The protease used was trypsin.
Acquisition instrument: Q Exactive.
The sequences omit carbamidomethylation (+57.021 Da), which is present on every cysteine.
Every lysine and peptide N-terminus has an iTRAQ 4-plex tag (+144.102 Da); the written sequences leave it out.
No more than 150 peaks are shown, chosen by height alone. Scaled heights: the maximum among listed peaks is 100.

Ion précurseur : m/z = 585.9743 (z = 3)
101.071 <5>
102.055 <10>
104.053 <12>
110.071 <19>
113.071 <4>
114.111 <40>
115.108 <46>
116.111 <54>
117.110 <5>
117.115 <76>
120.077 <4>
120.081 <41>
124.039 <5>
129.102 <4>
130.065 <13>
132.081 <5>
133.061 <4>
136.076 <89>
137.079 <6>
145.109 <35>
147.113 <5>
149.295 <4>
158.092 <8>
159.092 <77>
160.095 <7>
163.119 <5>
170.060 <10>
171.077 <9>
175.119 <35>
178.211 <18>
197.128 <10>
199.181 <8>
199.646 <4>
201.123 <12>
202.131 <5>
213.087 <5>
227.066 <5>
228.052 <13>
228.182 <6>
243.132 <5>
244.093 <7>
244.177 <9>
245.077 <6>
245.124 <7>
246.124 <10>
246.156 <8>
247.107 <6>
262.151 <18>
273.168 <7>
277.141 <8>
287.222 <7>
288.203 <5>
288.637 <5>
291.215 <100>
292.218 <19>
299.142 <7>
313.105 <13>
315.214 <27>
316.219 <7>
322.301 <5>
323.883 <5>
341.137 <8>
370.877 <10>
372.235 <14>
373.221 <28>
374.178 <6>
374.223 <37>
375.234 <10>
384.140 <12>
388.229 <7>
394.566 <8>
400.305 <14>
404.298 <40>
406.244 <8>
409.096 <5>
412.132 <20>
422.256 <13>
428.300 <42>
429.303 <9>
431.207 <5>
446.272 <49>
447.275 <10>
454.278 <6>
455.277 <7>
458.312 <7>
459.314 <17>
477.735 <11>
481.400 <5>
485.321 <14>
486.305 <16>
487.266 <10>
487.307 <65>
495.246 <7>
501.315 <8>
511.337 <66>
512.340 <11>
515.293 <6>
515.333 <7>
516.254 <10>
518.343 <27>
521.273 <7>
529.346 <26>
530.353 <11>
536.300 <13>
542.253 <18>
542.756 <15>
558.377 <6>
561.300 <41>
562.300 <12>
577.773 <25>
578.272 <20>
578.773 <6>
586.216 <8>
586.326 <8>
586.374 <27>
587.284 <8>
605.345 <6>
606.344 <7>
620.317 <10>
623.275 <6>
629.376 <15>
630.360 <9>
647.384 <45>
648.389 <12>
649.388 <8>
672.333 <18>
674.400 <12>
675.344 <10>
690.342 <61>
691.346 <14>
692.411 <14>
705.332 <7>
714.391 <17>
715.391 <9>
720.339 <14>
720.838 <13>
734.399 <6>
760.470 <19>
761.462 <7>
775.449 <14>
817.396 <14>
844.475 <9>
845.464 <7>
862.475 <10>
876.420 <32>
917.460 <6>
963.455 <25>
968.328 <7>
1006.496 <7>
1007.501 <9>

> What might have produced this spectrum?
{"GLLTYTSWEDALSR": "99%"}

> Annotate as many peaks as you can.
102.06 → immonium E
114.11 → tag reporter
115.11 → tag reporter
116.11 → tag reporter
117.11 → tag reporter
117.12 → tag reporter
136.08 → immonium Y
137.08 → immonium Y isotope
145.11 → whole tag
158.09 → y1-NH3
159.09 → immonium W
160.10 → immonium W isotope
175.12 → y1
202.13 → b1
245.12 → y2-NH3
262.15 → y2
287.22 → a2
315.21 → b2
316.22 → b2 isotope
375.23 → y3
400.31 → a3
428.30 → b3
429.30 → b3 isotope
446.27 → y4
447.28 → y4 isotope
511.34 → b4-H2O
512.34 → b4-H2O isotope
529.35 → b4
530.35 → b4 isotope
561.30 → y5
562.30 → y5 isotope
672.33 → y6-H2O
674.40 → b5-H2O
690.34 → y6
691.35 → y6 isotope
692.41 → b5
775.45 → b6-H2O
862.48 → b7-H2O
876.42 → y7
963.46 → y8

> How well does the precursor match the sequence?
Calculated m/z: 585.9726; error: +2.8 ppm.

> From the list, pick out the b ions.
b1, b2, b3, b4 and b5.

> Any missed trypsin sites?
None present.